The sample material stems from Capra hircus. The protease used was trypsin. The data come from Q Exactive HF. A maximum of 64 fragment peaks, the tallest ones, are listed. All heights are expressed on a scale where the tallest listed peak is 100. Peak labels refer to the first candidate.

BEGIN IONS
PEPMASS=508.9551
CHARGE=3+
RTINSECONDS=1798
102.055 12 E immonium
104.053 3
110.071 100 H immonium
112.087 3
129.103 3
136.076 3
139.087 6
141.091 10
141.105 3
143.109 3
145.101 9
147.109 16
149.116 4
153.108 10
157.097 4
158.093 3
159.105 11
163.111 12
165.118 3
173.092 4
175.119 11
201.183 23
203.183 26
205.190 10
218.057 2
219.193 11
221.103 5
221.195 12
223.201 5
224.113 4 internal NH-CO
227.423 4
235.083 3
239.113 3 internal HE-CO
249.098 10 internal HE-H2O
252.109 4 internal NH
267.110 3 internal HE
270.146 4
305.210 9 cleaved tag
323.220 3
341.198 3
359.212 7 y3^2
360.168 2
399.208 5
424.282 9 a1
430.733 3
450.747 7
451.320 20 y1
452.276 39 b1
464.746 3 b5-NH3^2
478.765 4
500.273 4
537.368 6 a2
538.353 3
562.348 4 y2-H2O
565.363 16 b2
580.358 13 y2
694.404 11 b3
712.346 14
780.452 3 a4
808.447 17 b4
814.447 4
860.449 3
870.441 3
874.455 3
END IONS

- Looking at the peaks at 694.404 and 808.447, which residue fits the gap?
  For a gap of 114.043, the match is asparagine (N), with residue mass 114.043.

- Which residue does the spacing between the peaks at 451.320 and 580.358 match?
  The peaks are 129.038 apart, matching glutamate (E) with residue mass 129.043.

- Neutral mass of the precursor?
  Evaluating 3 × (m/z − 1.00728) gives 1523.843 Da.

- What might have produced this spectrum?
  * (itraq8)-FLENHEK(itraq8) (98%)